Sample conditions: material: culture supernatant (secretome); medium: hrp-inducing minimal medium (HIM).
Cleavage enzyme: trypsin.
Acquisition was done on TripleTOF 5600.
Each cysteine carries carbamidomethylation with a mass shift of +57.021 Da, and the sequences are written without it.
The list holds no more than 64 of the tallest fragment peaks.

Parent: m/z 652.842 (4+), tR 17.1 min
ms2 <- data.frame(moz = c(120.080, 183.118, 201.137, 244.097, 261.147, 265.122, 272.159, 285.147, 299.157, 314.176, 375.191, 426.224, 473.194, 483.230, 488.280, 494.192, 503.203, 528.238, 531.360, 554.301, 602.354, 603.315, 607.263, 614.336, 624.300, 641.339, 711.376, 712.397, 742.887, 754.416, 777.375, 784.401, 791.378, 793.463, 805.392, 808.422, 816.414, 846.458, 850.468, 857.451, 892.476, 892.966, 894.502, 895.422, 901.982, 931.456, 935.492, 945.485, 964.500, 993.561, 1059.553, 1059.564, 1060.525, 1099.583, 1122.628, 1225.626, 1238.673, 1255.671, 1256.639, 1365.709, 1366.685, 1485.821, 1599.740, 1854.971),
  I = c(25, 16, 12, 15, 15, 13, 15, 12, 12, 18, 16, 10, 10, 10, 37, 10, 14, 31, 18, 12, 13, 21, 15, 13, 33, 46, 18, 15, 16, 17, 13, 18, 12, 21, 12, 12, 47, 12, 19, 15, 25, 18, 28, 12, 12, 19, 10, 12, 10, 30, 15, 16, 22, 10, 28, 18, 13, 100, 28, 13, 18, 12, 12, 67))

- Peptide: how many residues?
  Residues: 24.

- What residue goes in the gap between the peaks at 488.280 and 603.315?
  The match is aspartate (D): gap 115.035, residue mass 115.027.

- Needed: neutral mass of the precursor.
  A neutral mass of 2607.339 Da follows from (m/z − 1.00728) × 4.

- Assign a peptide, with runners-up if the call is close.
  NEGLNIIAAEVTQPVKDNVDIAER
Conf.: confident, 99%

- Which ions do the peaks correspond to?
  375.191 = y3 +AER, 488.280 = y4 +I, 603.315 = y5 +D, 816.414 = y7 +NV, 931.456 = y8 +D, 1059.553 = y9 +K, 1255.671 = y11 +PV, 742.887 = y13++ +TQ, 892.476 = y16++ +AEV, 1854.971 = y17 +A, 244.097 = b2 +NE, 528.238 = b5 +GLN, 641.339 = b6 +I, 754.416 = b7 +I, 1225.626 = b12, 1365.709 = y12-H2O, 1366.685 = y12-NH3, 1238.673 = y23-H2O++, 624.300 = b6-NH3, 808.422 = b8-NH3, 945.485 = b18-NH3++, 314.176 = internal IAE, 554.301 = internal PVKDN

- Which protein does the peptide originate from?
  Nickel ABC transporter substrate-binding protein (CFBP3840_03111, A0A2K4WWG6), residues 204 to 227.

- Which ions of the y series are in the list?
  y3, y4, y5, y7, y8, y9, y11, y13, y16 and y17.